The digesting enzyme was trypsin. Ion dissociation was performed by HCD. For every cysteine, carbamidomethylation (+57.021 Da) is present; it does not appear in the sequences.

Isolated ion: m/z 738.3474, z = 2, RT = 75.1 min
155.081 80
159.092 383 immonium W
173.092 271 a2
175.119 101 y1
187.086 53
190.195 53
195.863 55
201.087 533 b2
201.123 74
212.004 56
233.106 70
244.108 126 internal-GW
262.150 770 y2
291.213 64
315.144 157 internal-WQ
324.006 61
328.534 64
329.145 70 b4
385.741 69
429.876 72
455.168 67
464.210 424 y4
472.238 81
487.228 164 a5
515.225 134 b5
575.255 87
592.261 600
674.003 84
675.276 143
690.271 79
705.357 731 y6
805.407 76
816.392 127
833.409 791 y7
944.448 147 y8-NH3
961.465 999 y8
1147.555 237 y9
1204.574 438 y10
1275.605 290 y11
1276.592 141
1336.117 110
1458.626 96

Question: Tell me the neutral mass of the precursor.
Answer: Neutral mass = 2 × (m/z − 1.00728) = 1474.680 Da.

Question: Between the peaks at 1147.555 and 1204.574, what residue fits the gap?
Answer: The two peaks differ by 57.019; this matches glycine (G), residue mass 57.021.

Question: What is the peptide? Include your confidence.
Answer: AEAGWQQLQSDSR, probability 0.99